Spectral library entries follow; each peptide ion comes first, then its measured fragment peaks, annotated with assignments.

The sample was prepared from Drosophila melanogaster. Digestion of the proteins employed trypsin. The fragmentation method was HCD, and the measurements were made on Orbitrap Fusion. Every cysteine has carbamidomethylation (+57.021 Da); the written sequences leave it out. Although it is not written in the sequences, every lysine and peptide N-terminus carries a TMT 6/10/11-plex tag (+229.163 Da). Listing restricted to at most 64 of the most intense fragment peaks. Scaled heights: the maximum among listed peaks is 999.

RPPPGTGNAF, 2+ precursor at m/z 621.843
MZ:503.785, height:999, assignment:b8++
MZ:489.787, height:590
MZ:344.249, height:485
MZ:386.271, height:414, assignment:b1
MZ:120.081, height:373, assignment:F immonium
MZ:166.086, height:348, assignment:y1
MZ:525.306, height:347
MZ:369.244, height:303
MZ:1006.565, height:258, assignment:b8
MZ:268.181, height:253
MZ:548.309, height:237
MZ:230.169, height:235, assignment:cleaved tag
MZ:857.415, height:232, assignment:y9
MZ:1084.550, height:229
MZ:760.361, height:226, assignment:y8
MZ:446.763, height:219, assignment:b7++
MZ:504.277, height:212
MZ:233.652, height:178
MZ:978.567, height:169, assignment:a8
MZ:404.256, height:167
MZ:1088.556, height:153
MZ:892.520, height:145, assignment:b7
MZ:237.123, height:141, assignment:y2
MZ:432.766, height:129
MZ:468.284, height:129
MZ:613.329, height:129, assignment:prec-NH3++
MZ:864.525, height:126, assignment:a7
MZ:282.178, height:122
MZ:1049.601, height:114, assignment:a9
MZ:339.219, height:109
MZ:466.297, height:104, assignment:b2-NH3
MZ:717.422, height:101, assignment:b5-NH3
MZ:1087.563, height:92
MZ:290.692, height:90
MZ:158.092, height:89, assignment:int(NA-CO)
MZ:539.304, height:88, assignment:b9++
MZ:875.491, height:83, assignment:b7-NH3
MZ:663.308, height:83, assignment:y7
MZ:172.071, height:83, assignment:int(GN)
MZ:807.503, height:81
MZ:734.448, height:78, assignment:b5
MZ:495.271, height:78, assignment:b8-NH3++
MZ:376.275, height:77
MZ:227.965, height:76
MZ:110.071, height:71
MZ:186.087, height:71, assignment:int(NA)
MZ:646.283, height:71, assignment:y7-NH3
MZ:195.112, height:64, assignment:int(PP)
MZ:539.795, height:62
MZ:273.118, height:61, assignment:int(TGN)
MZ:349.186, height:61, assignment:int(PPPG)
MZ:560.358, height:56
MZ:422.239, height:56
MZ:593.303, height:55
MZ:481.273, height:52
MZ:418.254, height:51, assignment:b6++
MZ:1077.595, height:50, assignment:b9
MZ:530.790, height:50, assignment:b9-NH3++
MZ:437.758, height:50, assignment:b7-H2O++
MZ:516.794, height:49
MZ:1095.916, height:49
MZ:112.087, height:48, assignment:R-NH3 immonium
MZ:400.733, height:48
MZ:530.298, height:47, assignment:b9-H2O++
Certainty: 0.99

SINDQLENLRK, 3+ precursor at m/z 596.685
MZ:230.170, height:999, assignment:cleaved tag
MZ:659.355, height:649, assignment:b4
MZ:565.348, height:539, assignment:y7++
MZ:715.893, height:522
MZ:815.458, height:473
MZ:787.414, height:468, assignment:b5
MZ:376.275, height:447, assignment:y1
MZ:110.071, height:424
MZ:817.463, height:393
MZ:544.328, height:225, assignment:b3
MZ:742.478, height:214, assignment:y4-NH3
MZ:679.882, height:214, assignment:y9++
MZ:317.202, height:211, assignment:b1
MZ:430.286, height:197, assignment:b2
MZ:515.350, height:183, assignment:y2-NH3
MZ:380.255, height:177, assignment:y4++
MZ:871.519, height:171, assignment:y5-NH3
MZ:227.958, height:162
MZ:689.355, height:158
MZ:779.938, height:148
MZ:628.436, height:146, assignment:y3-NH3
MZ:900.494, height:146, assignment:b6
MZ:556.835, height:142, assignment:y7-NH3++
MZ:1471.781, height:139
MZ:807.449, height:138
MZ:1477.804, height:133
MZ:778.430, height:127
MZ:136.076, height:125
MZ:1473.784, height:120
MZ:1358.754, height:119, assignment:y9
MZ:330.181, height:117
MZ:736.426, height:117, assignment:y10++
MZ:806.946, height:114
MZ:175.119, height:110
MZ:802.441, height:101
MZ:587.372, height:95
MZ:849.466, height:93
MZ:551.303, height:89
MZ:338.695, height:87
MZ:706.887, height:86, assignment:b10++
MZ:289.207, height:82, assignment:a1
MZ:1029.535, height:81, assignment:b7
MZ:1479.794, height:80
MZ:972.566, height:77
MZ:371.742, height:77, assignment:y4-NH3++
MZ:402.291, height:77, assignment:a2
MZ:556.342, height:74, assignment:y7-H2O++
MZ:1143.582, height:74, assignment:b8
MZ:772.431, height:71
MZ:971.562, height:67
MZ:228.134, height:67, assignment:int(IN)
MZ:1034.627, height:67
MZ:622.860, height:64, assignment:y8++
MZ:473.328, height:64
MZ:186.153, height:62
MZ:323.235, height:62, assignment:y3++
MZ:188.159, height:62
MZ:120.081, height:59
MZ:248.181, height:59
MZ:244.093, height:57, assignment:int(DQ)
MZ:715.843, height:57
MZ:358.228, height:57
MZ:601.378, height:57
MZ:676.382, height:57
Certainty: 0.99

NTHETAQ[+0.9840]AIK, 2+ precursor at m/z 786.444
MZ:230.170, height:999, assignment:cleaved tag
MZ:376.275, height:450, assignment:y1
MZ:1012.499, height:439, assignment:b7
MZ:1414.755, height:436
MZ:1413.767, height:388
MZ:711.360, height:352, assignment:b4
MZ:227.966, height:338
MZ:1083.535, height:306, assignment:b8
MZ:344.214, height:304, assignment:b1
MZ:582.319, height:300, assignment:b3
MZ:227.956, height:286
MZ:1416.766, height:264
MZ:560.397, height:258, assignment:y3
MZ:489.358, height:257, assignment:y2
MZ:860.542, height:250
MZ:861.523, height:238, assignment:y6
MZ:1306.904, height:197
MZ:1613.033, height:190
MZ:1034.353, height:189
MZ:417.264, height:172, assignment:a2
MZ:1496.755, height:172
MZ:1153.543, height:167
MZ:614.269, height:167
MZ:895.320, height:165
MZ:1122.085, height:165
MZ:203.994, height:163
MZ:188.159, height:163
MZ:151.948, height:161
MZ:1163.871, height:158
MZ:445.261, height:156, assignment:b2
MZ:114.070, height:154
MZ:185.038, height:154
MZ:298.028, height:153
MZ:414.668, height:153
MZ:238.884, height:153
MZ:191.889, height:149
MZ:176.159, height:144
MZ:639.168, height:141
MZ:489.115, height:139
Certainty: 0.98